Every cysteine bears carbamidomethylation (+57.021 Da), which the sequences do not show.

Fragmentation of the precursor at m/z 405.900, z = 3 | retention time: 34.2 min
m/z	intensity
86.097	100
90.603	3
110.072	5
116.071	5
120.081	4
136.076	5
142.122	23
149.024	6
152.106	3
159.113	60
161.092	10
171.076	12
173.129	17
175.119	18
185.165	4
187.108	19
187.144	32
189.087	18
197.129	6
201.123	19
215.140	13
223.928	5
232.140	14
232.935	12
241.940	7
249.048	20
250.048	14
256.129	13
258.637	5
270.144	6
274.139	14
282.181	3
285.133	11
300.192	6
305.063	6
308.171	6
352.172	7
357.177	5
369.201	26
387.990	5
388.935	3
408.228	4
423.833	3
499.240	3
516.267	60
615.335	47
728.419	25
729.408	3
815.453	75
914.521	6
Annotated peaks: 175.12 -> y1 +R | 232.14 -> y2 +G | 369.20 -> y3 +H | 516.27 -> y4 +F | 258.64 -> y4++ | 615.34 -> y5 +V | 308.17 -> y5++ | 728.42 -> y6 +L | 815.45 -> y7 +S | 408.23 -> y7++ | 914.52 -> y8 +V | 215.14 -> b2 +IT | 352.17 -> y3-NH3 | 499.24 -> y4-NH3 | 197.13 -> b2-H2O | 187.14 -> a2 | 159.11 -> internal SV-CO | 161.09 -> internal TS-CO | 171.08 -> internal TS-H2O | 173.13 -> internal SL-CO | 187.11 -> internal SV | 189.09 -> internal TS | 201.12 -> internal SL | 256.13 -> internal SVS-H2O | 274.14 -> internal SVS | 282.18 -> internal VSL-H2O | 285.13 -> internal FH | 300.19 -> internal VSL | 86.10 -> L/I immonium | 110.07 -> H immonium | 120.08 -> F immonium
Proposed peptides:
1. ITSVSLVFHGR - 99%
Mods: none
Elemental formula: C55H90N16O15
Intensity explained: 83%
Bond coverage: 9 of 10
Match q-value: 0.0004
Source protein: ABC transporter domain-containing protein (SMACR_05099, A0A8S8ZWU8)
Organism: Sordaria macrospora
Order taken from the database: I1-T2

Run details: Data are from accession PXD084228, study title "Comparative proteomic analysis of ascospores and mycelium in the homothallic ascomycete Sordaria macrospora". The biological material was derived from Sordaria macrospora. Sample details: genotype: wild type; medium: SWG medium. The digest was prepared with trypsin. How were the spectra acquired? On Q Exactive HF, using HCD.